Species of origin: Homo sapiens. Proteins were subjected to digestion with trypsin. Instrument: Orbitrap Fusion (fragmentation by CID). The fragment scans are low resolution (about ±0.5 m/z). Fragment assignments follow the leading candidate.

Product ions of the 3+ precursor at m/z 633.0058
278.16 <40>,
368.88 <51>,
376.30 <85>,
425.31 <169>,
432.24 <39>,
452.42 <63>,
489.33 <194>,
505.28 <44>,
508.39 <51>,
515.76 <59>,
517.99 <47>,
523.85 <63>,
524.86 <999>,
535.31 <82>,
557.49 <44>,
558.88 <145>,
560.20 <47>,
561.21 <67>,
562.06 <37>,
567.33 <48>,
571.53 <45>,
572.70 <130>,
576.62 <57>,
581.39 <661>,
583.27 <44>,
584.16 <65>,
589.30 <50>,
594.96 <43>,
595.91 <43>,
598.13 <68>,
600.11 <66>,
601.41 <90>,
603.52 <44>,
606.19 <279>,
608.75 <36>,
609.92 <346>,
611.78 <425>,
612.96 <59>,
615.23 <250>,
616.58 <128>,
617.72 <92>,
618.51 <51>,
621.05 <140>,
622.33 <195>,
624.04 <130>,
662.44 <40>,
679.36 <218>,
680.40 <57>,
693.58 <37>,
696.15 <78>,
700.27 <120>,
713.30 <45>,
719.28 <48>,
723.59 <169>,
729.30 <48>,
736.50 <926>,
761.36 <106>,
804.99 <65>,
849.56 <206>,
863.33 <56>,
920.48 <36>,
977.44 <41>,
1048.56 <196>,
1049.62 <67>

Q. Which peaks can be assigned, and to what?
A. 622.33 [y4], 679.36 [y5 +G], 736.50 [y6 +G], 849.56 [y7 +I], 425.31 [y7++], 920.48 [y8 +A], 517.99 [y9++ +N], 571.53 [b3 +(tmt)-EVL], 700.27 [b4 +E], 863.33 [b5 +Y], 977.44 [b6 +N], 489.33 [b6++], 1048.56 [b7 +A], 524.86 [b7++], 581.39 [b8++ +I], 609.92 [b9++ +G], 723.59 [b11++ +GK(ac)], 804.99 [b12++ +Y], 680.40 [y5 M+1], 1049.62 [b7 M+1]

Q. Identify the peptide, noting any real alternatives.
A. (tmt)-EVLEYNAIGGK(ac)YNR
Confidence in the match: very strong, 99%